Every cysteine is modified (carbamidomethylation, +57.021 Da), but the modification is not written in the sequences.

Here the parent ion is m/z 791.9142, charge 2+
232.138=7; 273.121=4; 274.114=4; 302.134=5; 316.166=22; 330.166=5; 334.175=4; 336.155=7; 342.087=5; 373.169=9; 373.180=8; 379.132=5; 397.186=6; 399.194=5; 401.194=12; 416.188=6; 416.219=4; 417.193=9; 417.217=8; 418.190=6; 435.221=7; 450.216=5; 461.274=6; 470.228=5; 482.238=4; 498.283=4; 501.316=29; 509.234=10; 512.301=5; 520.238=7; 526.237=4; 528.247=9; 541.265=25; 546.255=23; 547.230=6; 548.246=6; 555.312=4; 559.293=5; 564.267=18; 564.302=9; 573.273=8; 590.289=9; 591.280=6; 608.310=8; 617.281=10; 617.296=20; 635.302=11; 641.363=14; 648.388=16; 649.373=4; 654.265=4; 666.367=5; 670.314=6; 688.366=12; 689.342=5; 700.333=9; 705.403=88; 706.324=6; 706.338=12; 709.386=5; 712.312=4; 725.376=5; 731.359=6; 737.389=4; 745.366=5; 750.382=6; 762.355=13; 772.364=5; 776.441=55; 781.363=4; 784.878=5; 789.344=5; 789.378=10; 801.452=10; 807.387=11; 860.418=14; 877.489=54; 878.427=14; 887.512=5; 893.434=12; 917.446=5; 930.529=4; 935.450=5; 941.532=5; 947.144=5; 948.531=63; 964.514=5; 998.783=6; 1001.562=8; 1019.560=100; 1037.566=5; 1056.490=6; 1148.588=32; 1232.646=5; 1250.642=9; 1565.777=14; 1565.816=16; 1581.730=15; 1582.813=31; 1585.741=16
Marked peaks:
232.138 → y2
501.316 → y5
648.388 → y6
705.403 → y7
776.441 → y8
877.489 → y9
948.531 → y10
1019.560 → y11
1148.588 → y12
334.175 → b3
435.221 → b4
564.267 → b5
635.302 → b6
706.338 → b7
807.387 → b8
878.427 → b9
935.450 → b10
688.366 → y7-NH3
930.529 → y10-H2O
1001.562 → y11-H2O
1232.646 → y13-NH3
709.386 → y15-H2O^2
316.166 → b3-H2O
417.217 → b4-H2O
546.255 → b5-H2O
617.296 → b6-H2O
789.378 → b8-H2O
860.418 → b9-H2O
917.446 → b10-H2O
1582.813 → p
302.134 → internal TEA
330.166 → internal VTE
373.169 → internal TEAA
Possible sequences: {"FSVTEAATAGFGVIGR": "high, 99%"}
Chemical formula: C71H111N19O22
Calculated monoisotopic mass: 1581.8151 Da
Explained intensity: 60%
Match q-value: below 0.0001
Species: Caulobacter vibrioides
Measured neutral mass: 1581.814 Da
Stretches of unproven order: F1-V3, G12-I14, G15-R16

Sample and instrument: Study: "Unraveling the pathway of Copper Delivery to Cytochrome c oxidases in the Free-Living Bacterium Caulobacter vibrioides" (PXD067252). Taxonomy: Caulobacter vibrioides NA1000. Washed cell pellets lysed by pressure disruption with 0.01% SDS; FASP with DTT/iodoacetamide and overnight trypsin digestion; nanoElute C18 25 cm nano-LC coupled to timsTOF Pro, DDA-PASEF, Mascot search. Experimental condition: strain: NA1000; material: whole cells. Digestion was done with trypsin. Data acquired on timsTOF Pro.